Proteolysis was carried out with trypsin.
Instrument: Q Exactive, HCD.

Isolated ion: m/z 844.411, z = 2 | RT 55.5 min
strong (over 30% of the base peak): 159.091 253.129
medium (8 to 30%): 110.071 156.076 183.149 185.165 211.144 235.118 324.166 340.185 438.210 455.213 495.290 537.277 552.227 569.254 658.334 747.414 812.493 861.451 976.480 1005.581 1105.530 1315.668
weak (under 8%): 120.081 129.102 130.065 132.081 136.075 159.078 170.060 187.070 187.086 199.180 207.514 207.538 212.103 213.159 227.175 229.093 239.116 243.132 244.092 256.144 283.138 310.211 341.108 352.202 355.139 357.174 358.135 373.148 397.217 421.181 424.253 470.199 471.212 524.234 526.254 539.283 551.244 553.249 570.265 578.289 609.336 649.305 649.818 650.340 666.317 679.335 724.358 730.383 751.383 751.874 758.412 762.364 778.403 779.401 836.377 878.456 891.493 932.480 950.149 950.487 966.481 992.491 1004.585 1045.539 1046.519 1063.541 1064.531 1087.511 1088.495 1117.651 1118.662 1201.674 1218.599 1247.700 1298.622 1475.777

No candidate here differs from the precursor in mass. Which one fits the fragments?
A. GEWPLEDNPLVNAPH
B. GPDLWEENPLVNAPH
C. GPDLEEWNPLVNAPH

Candidate A. b and y ions that find a matching peak: 16 for A, 7 for B and 7 for C.

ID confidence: almost certain
Peaks accounted for: y1 at 156.076 | y2 at 253.129 | y3 at 324.166 | y4 at 438.210 | y5 at 537.277 | y7 at 747.414 | y8 at 861.451 | y9 at 976.480 | y10 at 1105.530 | y11 at 1218.599 | y12 at 1315.668 | y12 2+ at 658.334 | y13 2+ at 751.383 | b2 at 187.070 | b3 at 373.148 | b4 at 470.199 | y2-H2O at 235.118 | y4-NH3 at 421.181 | y7-NH3 at 730.383 | y10-H2O at 1087.511 | y10-NH3 at 1088.495 | y12-NH3 at 1298.622 | y12-NH3 2+ at 649.818 | b3-H2O at 355.139 | a2 at 159.078 | PL-CO internal at 183.149 | LV-CO internal at 185.165 | PL internal at 211.144 | NP internal at 212.103 | LV internal at 213.159 | LE internal at 243.132 | NAP internal at 283.138 | PLV internal at 310.211 | PLE internal at 340.185 | NPLV internal at 424.253 | PLED internal at 455.213 | PLVNA internal at 495.290 | PLEDN internal at 569.254 | immonium H at 110.071 | immonium W at 159.091